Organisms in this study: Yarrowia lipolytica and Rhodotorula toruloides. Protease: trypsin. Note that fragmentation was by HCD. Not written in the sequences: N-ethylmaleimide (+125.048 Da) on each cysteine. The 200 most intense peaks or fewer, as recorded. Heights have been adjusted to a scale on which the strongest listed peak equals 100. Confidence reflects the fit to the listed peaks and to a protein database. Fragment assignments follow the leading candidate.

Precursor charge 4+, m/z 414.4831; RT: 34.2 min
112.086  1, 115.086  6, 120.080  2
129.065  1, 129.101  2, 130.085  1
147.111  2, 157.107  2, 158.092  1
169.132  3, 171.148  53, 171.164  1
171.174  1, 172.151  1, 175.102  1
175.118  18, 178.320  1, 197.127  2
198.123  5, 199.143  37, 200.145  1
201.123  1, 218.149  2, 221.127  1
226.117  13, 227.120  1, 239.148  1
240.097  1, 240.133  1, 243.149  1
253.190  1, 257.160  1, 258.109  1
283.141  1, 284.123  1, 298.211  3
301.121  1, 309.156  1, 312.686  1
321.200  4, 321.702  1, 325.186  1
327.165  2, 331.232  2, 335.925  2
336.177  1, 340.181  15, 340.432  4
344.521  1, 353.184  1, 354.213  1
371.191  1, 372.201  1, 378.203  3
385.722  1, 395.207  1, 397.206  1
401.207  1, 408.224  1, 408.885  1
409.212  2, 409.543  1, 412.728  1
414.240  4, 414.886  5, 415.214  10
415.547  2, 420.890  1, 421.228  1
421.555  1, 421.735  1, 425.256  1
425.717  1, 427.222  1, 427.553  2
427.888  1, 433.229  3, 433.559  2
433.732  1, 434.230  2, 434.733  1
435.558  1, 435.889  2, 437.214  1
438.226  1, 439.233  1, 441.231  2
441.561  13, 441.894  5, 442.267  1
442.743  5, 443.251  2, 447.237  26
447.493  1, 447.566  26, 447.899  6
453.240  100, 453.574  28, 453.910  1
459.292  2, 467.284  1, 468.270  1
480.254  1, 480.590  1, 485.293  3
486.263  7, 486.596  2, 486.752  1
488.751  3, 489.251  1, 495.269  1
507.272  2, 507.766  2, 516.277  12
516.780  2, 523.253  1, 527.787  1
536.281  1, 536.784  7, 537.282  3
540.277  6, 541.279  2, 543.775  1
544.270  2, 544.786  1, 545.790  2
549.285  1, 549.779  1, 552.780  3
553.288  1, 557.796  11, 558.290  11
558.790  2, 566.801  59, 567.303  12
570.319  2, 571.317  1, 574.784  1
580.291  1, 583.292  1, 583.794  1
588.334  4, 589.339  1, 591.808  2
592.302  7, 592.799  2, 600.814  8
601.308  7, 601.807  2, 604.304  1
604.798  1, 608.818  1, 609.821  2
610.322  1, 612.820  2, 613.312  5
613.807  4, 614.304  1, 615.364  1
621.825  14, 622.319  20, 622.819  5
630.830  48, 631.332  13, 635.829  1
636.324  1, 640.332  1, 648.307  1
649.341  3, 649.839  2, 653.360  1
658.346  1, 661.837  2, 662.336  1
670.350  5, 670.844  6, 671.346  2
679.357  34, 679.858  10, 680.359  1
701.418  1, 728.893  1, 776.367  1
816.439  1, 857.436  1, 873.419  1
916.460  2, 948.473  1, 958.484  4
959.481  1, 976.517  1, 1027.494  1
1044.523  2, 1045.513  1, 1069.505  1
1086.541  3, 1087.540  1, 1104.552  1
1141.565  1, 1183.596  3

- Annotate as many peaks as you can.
  imm R-NH3 at 112.086, imm F at 120.080, y3+++ at 130.085, y1-H2O at 157.107, y1-NH3 at 158.092, internal-VP-CO at 169.132, a2 at 171.148, a2 isotope at 172.151, y1 at 175.118, internal-VP at 197.127, internal-PQ-CO at 198.123, b2 at 199.143, b2 isotope at 200.145, internal-PQ at 226.117, internal-PQ isotope at 227.120, y4++ at 243.149, b3 at 298.211, internal-PQT-H2O at 309.156, y5-NH3++ at 312.686, y5++ at 321.200, y5++ isotope at 321.702, internal-VPQ at 325.186, internal-PQT at 327.165, y11++++ at 340.181, y11++++ isotope at 340.432, y8+++ at 344.521, y9+++ at 378.203, y6++ at 385.722, y10+++ at 420.890, y10+++ isotope at 421.228, y7++ at 442.743, y11+++ at 453.240, y11+++ isotope at 453.574, y11+++ 2nd isotope at 453.910, y4-H2O at 467.284, y4-NH3 at 468.270, y4 at 485.293, y12+++ at 486.263, y12+++ isotope at 486.596, y8-H2O++ at 507.272, y8-NH3++ at 507.766, y8++ at 516.277, y8++ isotope at 516.780, y9-H2O++ at 557.796, y9-NH3++ at 558.290, y9-NH3++ isotope at 558.790, y9++ at 566.801, y9++ isotope at 567.303, y10-H2O++ at 621.825, y10-NH3++ at 622.319, y10-NH3++ isotope at 622.819, y10++ at 630.830, y10++ isotope at 631.332, y11-H2O++ at 670.350, y11-NH3++ at 670.844, y11-NH3++ isotope at 671.346, y11++ at 679.357, y11++ isotope at 679.858, y11++ 2nd isotope at 680.359, y12++ at 728.893

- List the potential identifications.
  1. VVVPQTFNERPGRR (very strong)